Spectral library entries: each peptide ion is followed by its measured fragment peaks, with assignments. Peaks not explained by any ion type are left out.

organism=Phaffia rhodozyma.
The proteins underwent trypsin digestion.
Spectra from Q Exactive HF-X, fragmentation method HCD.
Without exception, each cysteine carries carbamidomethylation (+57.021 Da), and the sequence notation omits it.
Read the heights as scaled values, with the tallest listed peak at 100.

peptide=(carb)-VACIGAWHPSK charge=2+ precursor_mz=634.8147
110.071 33 imm H
115.087 50 a1
129.102 29 y1-H2O
133.043 35 imm C(cam)
143.081 59 b1
147.113 28 y1
159.091 19 imm W
214.118 34 b2
232.075 34 internal AC
234.144 19 y2
242.150 68 internal IGA
331.142 21 internal CIG
331.197 88 y3
374.150 31 b3
452.204 38 internal GAWH
468.255 23 y4
528.258 14 y9++
782.401 100 y7
1055.505 21 y9
1126.548 28 y10
Probability correct: 85%

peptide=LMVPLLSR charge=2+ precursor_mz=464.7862
169.134 31 internal VP-CO
175.119 11 y1
183.149 5 internal PL-CO
197.128 3 internal VP
211.144 5 internal PL
217.137 54 a2
245.132 60 b2
262.151 2 y2
293.189 24 y5++
344.201 2 b3
375.235 7 y3
488.319 8 y4
567.361 2 y5-H2O
568.345 4 y5-NH3
585.372 100 y5
684.440 30 y6
815.481 7 y7
Probability correct: 99%